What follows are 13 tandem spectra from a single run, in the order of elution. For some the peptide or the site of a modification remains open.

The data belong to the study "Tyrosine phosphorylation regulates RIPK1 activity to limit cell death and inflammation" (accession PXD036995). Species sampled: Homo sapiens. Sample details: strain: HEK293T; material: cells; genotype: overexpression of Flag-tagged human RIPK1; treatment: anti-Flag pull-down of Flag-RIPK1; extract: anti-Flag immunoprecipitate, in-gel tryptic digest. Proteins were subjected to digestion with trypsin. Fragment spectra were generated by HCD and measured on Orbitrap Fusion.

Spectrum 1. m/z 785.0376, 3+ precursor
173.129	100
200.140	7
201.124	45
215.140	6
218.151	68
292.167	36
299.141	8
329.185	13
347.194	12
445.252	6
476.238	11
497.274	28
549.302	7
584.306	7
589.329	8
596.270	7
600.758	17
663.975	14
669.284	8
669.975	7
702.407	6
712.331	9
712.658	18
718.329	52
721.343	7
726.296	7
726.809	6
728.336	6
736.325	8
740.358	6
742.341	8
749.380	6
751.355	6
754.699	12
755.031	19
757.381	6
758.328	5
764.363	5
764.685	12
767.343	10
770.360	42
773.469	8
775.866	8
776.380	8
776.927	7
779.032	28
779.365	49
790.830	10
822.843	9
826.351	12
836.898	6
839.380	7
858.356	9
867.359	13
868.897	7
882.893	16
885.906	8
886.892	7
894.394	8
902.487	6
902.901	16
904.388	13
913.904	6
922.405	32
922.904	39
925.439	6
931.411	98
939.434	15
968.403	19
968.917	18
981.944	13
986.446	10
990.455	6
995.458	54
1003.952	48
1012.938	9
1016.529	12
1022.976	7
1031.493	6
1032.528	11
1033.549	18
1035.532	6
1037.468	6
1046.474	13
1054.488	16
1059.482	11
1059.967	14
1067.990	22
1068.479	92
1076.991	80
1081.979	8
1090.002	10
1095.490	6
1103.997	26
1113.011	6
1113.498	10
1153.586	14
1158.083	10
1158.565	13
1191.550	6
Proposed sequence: TVYKGPNC[Carbamidomethyl]IEHNEALLEEAK with a calcium ion in place of two protons (+37.947 Da) (unlocalised), probable, 90%
Assigned peaks:
173.13	a2+
200.14	y2-H2O+
201.12	b2+
218.15	y2+
292.17	internal-YK
329.19	y3-H2O+
347.19	y3+
476.24	y4+
549.30	b5+
600.76	b10++
663.98	y17+++
669.28	b11++
702.41	y6+
718.33	y18+++
751.36	y19+++
779.03	precursor-H2O+++
779.37	precursor-NH3+++
790.83	b13++
826.35	b14++
882.89	b15++
894.39	y15-NH3++
902.49	y8+
902.90	y15++
922.41	y16-H2O++
922.90	y16-NH3++
931.41	y16++
939.43	b16++
986.45	y17-H2O++
995.46	y17++
1003.95	b17++
1016.53	y9+
1059.97	b18-NH3++
1067.99	y18-H2O++
1068.48	b18++
1076.99	y18++
1095.49	b19-NH3++
1104.00	b19++
1153.59	y10+

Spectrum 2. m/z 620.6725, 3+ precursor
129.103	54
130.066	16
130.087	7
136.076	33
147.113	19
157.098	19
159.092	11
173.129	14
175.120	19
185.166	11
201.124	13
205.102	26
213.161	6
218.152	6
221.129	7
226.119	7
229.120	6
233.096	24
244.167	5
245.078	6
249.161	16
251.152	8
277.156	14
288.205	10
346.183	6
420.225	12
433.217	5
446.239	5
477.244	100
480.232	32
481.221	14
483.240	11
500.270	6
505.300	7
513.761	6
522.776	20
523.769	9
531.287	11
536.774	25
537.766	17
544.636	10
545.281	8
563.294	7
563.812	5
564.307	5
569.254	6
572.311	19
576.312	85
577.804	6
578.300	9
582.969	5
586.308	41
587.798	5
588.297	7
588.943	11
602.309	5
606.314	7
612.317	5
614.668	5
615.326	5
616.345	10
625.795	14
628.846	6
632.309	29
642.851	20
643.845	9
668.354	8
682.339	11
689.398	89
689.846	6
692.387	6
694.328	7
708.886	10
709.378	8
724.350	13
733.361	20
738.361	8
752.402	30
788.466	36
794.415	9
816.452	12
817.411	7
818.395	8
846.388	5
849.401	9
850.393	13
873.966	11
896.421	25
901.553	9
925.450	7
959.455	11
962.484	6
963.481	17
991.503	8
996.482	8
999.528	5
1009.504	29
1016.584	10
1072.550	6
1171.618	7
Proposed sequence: LDKSQIHDIVLVGGSTR with a sodium ion in place of a proton (+21.982 Da); the site is not settled, probable, 90%
Assigned peaks:
129.10	internal-VG-CO
157.10	internal-VG
175.12	y1+
185.17	internal-IV-CO
201.12	a2+
213.16	internal-IV
229.12	b2+
251.15	internal-IH
420.23	y4+
477.24	y5+
480.23	b8++
536.77	b9++
544.64	y15+++
572.31	b5+
576.31	y6+
577.80	b10-NH3++
586.31	b10++
614.67	precursor-H2O+++
642.85	b11++
668.35	b6-NH3+
689.40	y7+
692.39	b12++
708.89	y13++
752.40	y14++
788.47	y8+
816.45	y15++
873.97	y16++
901.55	y9+
959.46	b8+
1072.55	b9+
1171.62	b10+

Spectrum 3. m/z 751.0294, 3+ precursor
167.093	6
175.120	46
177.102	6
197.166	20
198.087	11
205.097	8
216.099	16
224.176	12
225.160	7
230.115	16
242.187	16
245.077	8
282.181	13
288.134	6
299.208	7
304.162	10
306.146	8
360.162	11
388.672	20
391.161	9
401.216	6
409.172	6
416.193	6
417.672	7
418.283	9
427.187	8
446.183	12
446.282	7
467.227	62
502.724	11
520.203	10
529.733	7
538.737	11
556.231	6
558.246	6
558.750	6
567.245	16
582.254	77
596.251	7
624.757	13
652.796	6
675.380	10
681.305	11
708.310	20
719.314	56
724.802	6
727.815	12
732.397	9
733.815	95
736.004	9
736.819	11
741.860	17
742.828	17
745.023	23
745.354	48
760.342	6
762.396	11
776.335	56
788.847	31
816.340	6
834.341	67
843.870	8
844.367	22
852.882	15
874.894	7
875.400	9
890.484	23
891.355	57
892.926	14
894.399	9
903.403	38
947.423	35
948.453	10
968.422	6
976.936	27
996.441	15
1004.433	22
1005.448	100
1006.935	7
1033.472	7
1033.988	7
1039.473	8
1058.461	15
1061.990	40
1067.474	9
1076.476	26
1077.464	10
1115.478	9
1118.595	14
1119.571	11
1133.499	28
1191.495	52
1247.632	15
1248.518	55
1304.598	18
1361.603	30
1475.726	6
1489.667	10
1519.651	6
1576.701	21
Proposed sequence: KLGFTQSQIDEIDH[Carbamidomethyl]DYER, likely, 70%
Assigned peaks:
175.12	y1+
177.10	internal-GF-CO
198.09	internal-QS-H2O
205.10	internal-GF
216.10	internal-QS
224.18	b2-H2O+
225.16	b2-NH3+
230.12	internal-TQ
242.19	b2+
245.08	internal-DE
282.18	b3-NH3+
288.13	internal-GFT-H2O
299.21	b3+
304.16	y2+
306.15	internal-GFT
388.67	y5++
418.28	a4+
446.18	y6++
446.28	b4+
467.23	y3+
502.72	y7++
558.25	y8-H2O++
558.75	y8-H2O++ 13C
567.25	y8++
582.25	y4+
624.76	y9++
675.38	b6+
681.31	y10++
736.82	y11-NH3++
745.02	precursor-H2O+++
745.35	precursor-NH3+++
776.34	y5+
788.85	y12++
843.87	y13-H2O++
844.37	y13-NH3++
852.88	y13++
890.48	b8+
891.36	y6+
892.93	b15++
894.40	y14-H2O++
903.40	y14++
968.42	y15-NH3++
976.94	y15++
996.44	y16-H2O++
1004.43	y7+
1005.45	y16++
1061.99	y17++
1115.48	y8-H2O+
1118.60	b10+
1133.50	y8+
1247.63	b11+
1248.52	y9+
1361.60	y10+
1475.73	b13+
1489.67	y11+
1576.70	y12+

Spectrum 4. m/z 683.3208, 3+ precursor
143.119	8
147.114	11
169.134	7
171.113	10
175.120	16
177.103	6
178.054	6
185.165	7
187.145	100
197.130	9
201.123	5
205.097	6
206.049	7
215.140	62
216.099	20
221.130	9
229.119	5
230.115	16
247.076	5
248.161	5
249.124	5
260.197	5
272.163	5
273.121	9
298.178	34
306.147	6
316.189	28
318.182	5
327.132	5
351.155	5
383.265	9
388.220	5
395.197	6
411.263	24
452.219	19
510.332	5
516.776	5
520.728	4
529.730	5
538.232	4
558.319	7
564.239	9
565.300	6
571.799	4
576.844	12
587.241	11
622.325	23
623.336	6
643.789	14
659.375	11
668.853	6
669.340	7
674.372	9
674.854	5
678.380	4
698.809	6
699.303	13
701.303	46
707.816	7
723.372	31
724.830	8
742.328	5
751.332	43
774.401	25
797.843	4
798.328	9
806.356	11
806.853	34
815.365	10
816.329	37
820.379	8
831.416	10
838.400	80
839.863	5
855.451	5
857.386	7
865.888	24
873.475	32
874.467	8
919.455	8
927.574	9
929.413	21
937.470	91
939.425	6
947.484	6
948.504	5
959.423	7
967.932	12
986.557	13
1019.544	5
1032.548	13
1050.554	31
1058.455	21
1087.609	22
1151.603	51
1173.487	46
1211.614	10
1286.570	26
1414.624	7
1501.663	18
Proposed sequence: LGFTQSQIDEIDHD[Dehydrated]YER, possible, 55% or LGFTQSQIDEIDHDYE[Dehydrated]R, unlikely, 30%
Assigned peaks, taking the likeliest candidate:
143.12	a2+
171.11	b2+
175.12	y1+
306.15	internal-GFT
318.18	b3+
351.16	y5++
520.73	y8-H2O++
529.73	y8++
564.24	y4+
587.24	y9++
643.79	y10++
698.81	y11-H2O++
699.30	y11-NH3++
701.30	y5+
707.82	y11++
742.33	y12-H2O++
751.33	y12++
798.33	y6-H2O+
806.36	y13-H2O++
806.85	y13-NH3++
815.37	y13++
816.33	y6+
857.39	y14-NH3++
865.89	y14++
929.41	y7+
939.43	y15++
959.42	y16-NH3++
967.93	y16++
1058.46	y8+
1173.49	y9+
1286.57	y10+
1414.62	y11+
1501.66	y12+

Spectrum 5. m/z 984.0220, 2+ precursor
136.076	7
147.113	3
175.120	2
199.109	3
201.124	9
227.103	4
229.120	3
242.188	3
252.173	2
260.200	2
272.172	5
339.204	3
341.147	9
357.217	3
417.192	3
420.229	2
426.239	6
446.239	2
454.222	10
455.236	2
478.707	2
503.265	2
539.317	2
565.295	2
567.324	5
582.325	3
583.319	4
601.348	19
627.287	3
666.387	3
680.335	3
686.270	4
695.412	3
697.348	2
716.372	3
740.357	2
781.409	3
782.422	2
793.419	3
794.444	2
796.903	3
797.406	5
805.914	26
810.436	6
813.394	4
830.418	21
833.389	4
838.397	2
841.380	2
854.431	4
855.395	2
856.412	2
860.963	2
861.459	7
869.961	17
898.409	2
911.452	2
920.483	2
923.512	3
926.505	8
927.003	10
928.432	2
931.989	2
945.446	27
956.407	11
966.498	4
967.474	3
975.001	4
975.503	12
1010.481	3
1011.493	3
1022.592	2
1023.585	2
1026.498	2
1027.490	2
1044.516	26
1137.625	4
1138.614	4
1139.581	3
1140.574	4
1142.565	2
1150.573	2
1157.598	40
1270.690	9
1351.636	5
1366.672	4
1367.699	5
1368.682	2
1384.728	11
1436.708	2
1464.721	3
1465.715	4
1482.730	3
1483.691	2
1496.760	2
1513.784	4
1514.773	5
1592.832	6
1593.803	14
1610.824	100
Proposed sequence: DLKPENILVDNDFH[Carbamidomethyl]IK, likely, 75%
Assigned peaks:
147.11	y1+
199.11	internal-PE-CO
201.12	a2+
227.10	internal-PE
229.12	b2+
242.19	y2-H2O+
260.20	y2+
339.20	b3-H2O+
341.15	internal-PEN
357.22	b3+
565.30	b5-H2O+
583.32	b5+
601.35	y4+
666.39	internal-PENILV
680.34	b6-NH3+
697.35	b6+
716.37	y5+
793.42	b7-NH3+
796.90	y13-H2O++
797.41	y13-NH3++
805.91	y13++
810.44	b7+
813.39	y6-NH3+
830.42	y6+
854.43	b14++
860.96	y14-H2O++
861.46	y14-NH3++
869.96	y14++
923.51	b8+
926.51	y15++
927.00	y15++ 13C
928.43	y7-NH3+
945.45	y7+
975.00	precursor-H2O++
975.50	precursor-NH3++
1022.59	b9+
1026.50	y8-H2O+
1027.49	y8-NH3+
1044.52	y8+
1137.63	b10+
1139.58	y9-H2O+
1140.57	y9-NH3+
1157.60	y9+
1270.69	y10+
1366.67	b12+
1367.70	y11-NH3+
1384.73	y11+
1496.76	y12-NH3+
1592.83	y13-H2O+
1593.80	y13-NH3+
1610.82	y13+

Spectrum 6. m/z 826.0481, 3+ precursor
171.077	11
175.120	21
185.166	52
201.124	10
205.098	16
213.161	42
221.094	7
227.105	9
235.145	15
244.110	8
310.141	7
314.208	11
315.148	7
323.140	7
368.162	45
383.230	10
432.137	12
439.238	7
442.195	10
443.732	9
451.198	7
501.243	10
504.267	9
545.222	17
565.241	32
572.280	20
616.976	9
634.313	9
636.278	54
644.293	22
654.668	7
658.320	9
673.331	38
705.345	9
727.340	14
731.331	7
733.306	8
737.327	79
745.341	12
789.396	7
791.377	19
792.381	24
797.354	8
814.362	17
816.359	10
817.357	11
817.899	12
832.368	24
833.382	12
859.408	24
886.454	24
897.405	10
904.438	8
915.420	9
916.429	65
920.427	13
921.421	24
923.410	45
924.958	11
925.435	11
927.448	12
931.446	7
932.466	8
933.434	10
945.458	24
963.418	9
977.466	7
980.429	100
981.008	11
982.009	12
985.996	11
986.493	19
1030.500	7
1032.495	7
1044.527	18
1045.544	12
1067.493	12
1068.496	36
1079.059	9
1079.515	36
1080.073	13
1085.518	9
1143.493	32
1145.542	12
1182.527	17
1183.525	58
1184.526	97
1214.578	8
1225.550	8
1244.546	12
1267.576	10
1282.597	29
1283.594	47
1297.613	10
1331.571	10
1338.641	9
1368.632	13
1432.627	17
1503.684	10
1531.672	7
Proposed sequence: LVTSPC[Carbamidomethyl]C[Propionamide]IVTSTYGWTANM[Oxidation]ER, probable, 90%
Assigned peaks:
175.12	y1+
185.17	a2+
213.16	b2+
314.21	b3+
383.23	b4-H2O+
432.14	internal-PC[Carbamidomethyl]C[Propionamide]
451.20	y3+
501.24	y4-CH4SO+
545.22	internal-PC[Carbamidomethyl]C[Propionamide]I
565.24	y4+
572.28	y5-CH4SO+
636.28	y5+
644.29	internal-PC[Carbamidomethyl]C[Propionamide]IV
658.32	b6+
673.33	y6-CH4SO+
737.33	y6+
745.34	internal-PC[Carbamidomethyl]C[Propionamide]IVT
814.36	b7-H2O+
832.37	b7+
859.41	y7-CH4SO+
916.43	y8-CH4SO+
923.41	y7+
927.45	b8-H2O+
945.46	b8+
980.43	y8+
1044.53	b9+
1143.49	y9+
1244.55	y10+
1267.58	y11-CH4SO+
1331.57	y11+
1432.63	y12+
1531.67	y13+

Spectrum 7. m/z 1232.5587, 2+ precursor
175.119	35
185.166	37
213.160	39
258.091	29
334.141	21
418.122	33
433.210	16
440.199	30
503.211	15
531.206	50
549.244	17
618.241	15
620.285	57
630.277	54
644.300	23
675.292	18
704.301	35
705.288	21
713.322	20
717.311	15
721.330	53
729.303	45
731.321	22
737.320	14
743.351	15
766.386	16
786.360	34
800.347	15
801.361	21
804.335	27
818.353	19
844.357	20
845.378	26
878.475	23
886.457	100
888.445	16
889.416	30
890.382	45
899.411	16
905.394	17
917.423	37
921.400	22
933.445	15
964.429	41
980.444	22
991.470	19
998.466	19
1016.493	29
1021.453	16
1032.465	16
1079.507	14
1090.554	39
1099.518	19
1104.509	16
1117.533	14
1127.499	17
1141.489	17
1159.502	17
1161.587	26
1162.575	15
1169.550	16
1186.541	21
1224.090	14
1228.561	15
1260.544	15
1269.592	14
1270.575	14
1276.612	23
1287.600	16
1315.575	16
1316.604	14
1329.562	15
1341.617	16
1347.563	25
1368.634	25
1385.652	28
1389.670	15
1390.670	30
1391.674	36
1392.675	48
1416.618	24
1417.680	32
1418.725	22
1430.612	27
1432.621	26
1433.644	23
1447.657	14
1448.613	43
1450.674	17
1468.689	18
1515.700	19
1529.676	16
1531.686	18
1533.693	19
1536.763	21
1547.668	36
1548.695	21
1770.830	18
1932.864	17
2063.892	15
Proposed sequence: no peptide assigned

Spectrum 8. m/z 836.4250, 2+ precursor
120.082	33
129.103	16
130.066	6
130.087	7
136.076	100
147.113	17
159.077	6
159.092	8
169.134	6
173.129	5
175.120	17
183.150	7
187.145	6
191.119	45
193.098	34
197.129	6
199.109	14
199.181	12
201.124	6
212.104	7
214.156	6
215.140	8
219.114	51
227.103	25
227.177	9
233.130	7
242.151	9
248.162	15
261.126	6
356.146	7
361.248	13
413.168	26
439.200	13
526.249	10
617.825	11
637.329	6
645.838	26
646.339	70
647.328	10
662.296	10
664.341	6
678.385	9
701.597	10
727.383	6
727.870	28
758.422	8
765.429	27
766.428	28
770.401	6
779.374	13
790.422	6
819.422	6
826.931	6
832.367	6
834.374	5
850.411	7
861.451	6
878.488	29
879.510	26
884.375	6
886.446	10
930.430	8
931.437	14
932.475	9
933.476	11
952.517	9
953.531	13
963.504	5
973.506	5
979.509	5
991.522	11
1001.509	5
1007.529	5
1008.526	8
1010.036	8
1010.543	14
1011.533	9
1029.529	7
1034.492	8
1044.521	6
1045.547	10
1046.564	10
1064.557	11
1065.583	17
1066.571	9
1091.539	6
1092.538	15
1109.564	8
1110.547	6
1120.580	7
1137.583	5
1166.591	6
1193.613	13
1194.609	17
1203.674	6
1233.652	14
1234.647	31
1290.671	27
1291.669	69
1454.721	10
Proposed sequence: AFYPEE[Carbamidomethyl]ISSMVLTK, likely, 70%
Assigned peaks:
120.08	imm(F)
129.10	y1-H2O+
130.09	y1-NH3+
136.08	imm(Y)
147.11	y1+
191.12	a2+
219.11	b2+
248.16	y2+
361.25	y3+
413.17	internal-PEE[Carbamidomethyl]
637.33	y11-NH3++
645.84	y11++
678.39	y6+
765.43	y7+
878.49	y8+
1046.56	y9-H2O+
1064.56	y9+
1193.61	y10+
1194.61	y10+ 13C
1290.67	y11+

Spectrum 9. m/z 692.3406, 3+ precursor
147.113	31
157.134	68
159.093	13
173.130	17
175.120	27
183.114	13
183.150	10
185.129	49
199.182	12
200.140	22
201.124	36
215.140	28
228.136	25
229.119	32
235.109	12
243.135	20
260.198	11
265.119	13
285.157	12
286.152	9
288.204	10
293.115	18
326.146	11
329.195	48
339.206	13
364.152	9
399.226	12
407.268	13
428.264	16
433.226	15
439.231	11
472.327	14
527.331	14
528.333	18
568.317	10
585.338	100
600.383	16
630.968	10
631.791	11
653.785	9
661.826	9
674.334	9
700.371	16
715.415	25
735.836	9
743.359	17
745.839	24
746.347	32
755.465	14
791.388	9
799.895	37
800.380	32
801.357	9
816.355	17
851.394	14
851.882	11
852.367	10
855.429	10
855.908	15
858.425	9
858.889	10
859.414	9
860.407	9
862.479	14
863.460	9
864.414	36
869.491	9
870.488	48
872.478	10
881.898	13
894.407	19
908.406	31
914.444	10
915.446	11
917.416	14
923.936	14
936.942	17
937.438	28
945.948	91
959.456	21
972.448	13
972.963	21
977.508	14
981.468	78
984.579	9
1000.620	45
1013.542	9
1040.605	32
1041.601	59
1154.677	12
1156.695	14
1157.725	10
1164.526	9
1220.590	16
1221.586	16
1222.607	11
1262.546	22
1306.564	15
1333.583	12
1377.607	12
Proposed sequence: unassigned

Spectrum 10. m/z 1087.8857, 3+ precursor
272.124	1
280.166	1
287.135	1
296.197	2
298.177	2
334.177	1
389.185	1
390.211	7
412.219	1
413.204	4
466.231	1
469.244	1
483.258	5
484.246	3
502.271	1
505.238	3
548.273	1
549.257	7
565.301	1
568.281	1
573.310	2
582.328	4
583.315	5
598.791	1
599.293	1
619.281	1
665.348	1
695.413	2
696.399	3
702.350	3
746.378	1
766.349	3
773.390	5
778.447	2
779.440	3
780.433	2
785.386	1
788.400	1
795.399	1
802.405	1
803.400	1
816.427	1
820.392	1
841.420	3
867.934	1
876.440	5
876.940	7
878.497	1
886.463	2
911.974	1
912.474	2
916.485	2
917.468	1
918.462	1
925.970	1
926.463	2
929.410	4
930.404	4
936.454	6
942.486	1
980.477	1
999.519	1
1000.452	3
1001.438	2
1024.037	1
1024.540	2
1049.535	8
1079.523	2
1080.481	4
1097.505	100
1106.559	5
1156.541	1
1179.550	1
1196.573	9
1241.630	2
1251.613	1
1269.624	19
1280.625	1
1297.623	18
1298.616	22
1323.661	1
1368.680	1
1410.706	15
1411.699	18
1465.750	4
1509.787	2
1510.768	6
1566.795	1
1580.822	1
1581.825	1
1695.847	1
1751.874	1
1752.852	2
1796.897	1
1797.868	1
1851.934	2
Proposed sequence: MKEIAEAYLGYPVTN[Deamidated]AVITVPAYFNDSQR, probable, 90%
Assigned peaks:
272.12	internal-AEA
280.17	internal-PVT-H2O
298.18	internal-PVT
334.18	internal-YLG
389.19	b3+
390.21	y3+
413.20	internal-PVTN[Deamidated]
484.25	internal-PVTN[Deamidated]A
502.27	b4+
505.24	y4+
549.26	y9++
573.31	b5+
583.32	internal-PVTN[Deamidated]AV
598.79	y10++
599.29	y10++ 13C
619.28	y5+
702.35	b6+
746.38	y13-H2O++
766.35	y6+
773.39	b7+
841.42	b15++
867.93	b16-H2O++
876.94	b16++
917.47	b17-H2O++
926.46	b17++
929.41	y7+
936.45	b8+
1000.45	y8+
1024.54	b19-H2O++
1049.54	b9+
1080.48	y9-NH3+
1097.51	y9+
1106.56	b10+
1179.55	y10-NH3+
1196.57	y10+
1241.63	a11+
1251.61	b11-H2O+
1269.62	b11+
1280.63	y23++
1297.62	y11+
1298.62	y11+ 13C
1410.71	y12+
1411.70	y12+ 13C
1465.75	b13+
1509.79	y13+
1566.80	b14+
1580.82	y14+
1581.83	y14+ 13C
1695.85	y15+
1752.85	b16+
1796.90	y16+
1851.93	b17+

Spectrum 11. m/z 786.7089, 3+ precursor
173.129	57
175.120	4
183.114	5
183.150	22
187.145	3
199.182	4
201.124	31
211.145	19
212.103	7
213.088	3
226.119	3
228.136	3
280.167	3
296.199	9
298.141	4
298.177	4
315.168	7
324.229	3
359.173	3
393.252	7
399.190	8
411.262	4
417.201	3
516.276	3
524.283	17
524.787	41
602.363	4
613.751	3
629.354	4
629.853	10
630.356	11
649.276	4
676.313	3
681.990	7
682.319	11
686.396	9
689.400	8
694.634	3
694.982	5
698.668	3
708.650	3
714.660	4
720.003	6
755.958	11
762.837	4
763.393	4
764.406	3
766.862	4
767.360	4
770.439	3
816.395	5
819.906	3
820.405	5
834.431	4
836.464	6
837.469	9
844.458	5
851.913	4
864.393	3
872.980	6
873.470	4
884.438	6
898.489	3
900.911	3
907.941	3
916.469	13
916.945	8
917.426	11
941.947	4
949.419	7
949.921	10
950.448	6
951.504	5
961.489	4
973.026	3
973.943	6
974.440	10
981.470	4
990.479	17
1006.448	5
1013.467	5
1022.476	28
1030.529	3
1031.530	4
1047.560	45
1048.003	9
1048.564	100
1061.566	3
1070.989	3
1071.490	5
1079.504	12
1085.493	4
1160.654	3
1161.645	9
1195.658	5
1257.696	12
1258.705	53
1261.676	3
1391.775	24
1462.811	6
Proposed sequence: no confident match

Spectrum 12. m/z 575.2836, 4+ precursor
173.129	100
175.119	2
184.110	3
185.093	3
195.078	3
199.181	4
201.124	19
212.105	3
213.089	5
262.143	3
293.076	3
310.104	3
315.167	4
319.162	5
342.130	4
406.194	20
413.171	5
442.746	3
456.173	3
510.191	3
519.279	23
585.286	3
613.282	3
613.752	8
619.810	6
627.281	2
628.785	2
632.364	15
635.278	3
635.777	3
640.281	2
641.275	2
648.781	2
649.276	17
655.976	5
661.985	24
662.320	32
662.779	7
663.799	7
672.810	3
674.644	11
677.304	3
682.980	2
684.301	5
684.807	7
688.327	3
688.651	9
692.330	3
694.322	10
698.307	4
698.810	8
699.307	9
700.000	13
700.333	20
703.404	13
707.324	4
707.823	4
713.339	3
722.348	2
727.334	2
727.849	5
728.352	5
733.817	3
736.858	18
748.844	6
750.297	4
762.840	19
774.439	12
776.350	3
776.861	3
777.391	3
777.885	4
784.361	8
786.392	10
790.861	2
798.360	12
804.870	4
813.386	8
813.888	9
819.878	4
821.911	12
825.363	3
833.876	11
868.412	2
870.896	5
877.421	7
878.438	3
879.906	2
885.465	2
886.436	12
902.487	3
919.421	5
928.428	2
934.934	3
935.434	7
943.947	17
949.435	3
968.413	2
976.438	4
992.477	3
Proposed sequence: none found

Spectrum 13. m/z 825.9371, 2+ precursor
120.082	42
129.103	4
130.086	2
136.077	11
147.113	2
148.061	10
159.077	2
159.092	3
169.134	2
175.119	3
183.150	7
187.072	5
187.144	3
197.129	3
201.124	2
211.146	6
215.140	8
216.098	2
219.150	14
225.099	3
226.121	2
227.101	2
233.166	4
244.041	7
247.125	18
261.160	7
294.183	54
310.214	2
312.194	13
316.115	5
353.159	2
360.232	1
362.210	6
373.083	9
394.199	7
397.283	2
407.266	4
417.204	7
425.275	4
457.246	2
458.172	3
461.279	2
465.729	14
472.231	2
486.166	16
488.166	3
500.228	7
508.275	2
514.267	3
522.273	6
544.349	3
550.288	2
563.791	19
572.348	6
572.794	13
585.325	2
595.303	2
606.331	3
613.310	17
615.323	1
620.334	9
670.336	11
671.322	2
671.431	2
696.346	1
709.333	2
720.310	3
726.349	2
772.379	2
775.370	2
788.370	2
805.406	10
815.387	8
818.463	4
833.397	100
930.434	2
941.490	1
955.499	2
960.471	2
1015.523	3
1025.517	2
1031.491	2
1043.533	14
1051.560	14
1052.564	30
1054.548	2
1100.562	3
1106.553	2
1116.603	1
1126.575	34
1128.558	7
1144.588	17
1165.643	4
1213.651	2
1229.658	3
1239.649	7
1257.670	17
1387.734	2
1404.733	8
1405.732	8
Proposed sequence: HSQFIGYPITLFVE, confident, 99%
Assigned peaks:
120.08	imm(F)
136.08	imm(Y)
148.06	y1+
183.15	internal-PI-CO
187.14	internal-IT-CO
197.13	internal-IT-H2O
211.15	internal-PI
215.14	internal-IT
216.10	internal-SQ
225.10	b2+
233.17	internal-FI-CO
247.13	y2+
261.16	internal-FI
294.18	internal-PIT-H2O
312.19	internal-PIT
353.16	b3+
360.23	internal-LFV
362.21	internal-TLF
394.20	y3+
417.20	b7++
425.28	internal-PITL
461.28	internal-TLFV
465.73	b8++
472.23	a4+
500.23	b4+
522.27	b9++
563.79	b10-H2O++
572.35	internal-PITLF
572.79	b10++
595.30	b5-H2O+
613.31	b5+
620.33	b11-H2O++
670.34	b6+
805.41	a7+
815.39	b7-H2O+
818.46	y7+
833.40	b7+
1025.52	b9-H2O+
1043.53	b9+
1126.58	b10-H2O+
1144.59	b10+
1239.65	b11-H2O+
1257.67	b11+
1404.73	b12+
1405.73	b12+ 13C